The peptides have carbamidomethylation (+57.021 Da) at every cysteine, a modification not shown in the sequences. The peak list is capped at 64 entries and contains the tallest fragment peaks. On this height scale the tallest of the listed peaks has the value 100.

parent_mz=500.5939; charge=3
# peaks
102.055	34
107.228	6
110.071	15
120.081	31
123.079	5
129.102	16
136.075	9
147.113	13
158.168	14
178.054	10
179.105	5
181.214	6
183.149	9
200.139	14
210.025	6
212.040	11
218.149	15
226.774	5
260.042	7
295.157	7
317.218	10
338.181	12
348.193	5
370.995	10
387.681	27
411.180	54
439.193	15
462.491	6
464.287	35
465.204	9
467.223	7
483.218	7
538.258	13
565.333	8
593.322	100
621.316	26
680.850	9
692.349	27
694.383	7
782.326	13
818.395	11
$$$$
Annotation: 147.11 is y1+ +K | 218.15 is y2+ +A | 317.22 is y3+ +V | 464.29 is y4+ +F | 565.33 is y5+ +T | 694.38 is y6+ +E | 411.18 is b3+ +CLH | 621.32 is b5+ +PL | 692.35 is b6+ +A | 129.10 is y1-H2O+ | 200.14 is y2-H2O+ | 593.32 is a5+ | 348.19 is internal TFV | 102.06 is Imm-E | 110.07 is Imm-H | 120.08 is Imm-F
Top candidate: CLHPLANETFVAK
Certainty: very high
Other candidates: none found
PTMs: only the fixed ones
Elemental formula: C67H106N18O19S
Error: -0.2 ppm
Explained intensity: 63%
Bonds covered: 9 of 12
Source protein: Four and a half LIM domains protein 1 (FHL1, Q13642)
Position in protein: 71-83
Protein's organism: Homo sapiens
Order taken from the database: C1-H3, P4-L5

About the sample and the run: Derived from Homo sapiens. Experimental condition: strain: HEK293; material: nuclear extract; extract: biotinylated RNA oligonucleotide pull-down. Protease: trypsin. Data were collected on Q Exactive. The software merged each recognised isotope cluster into one peak at charge 1.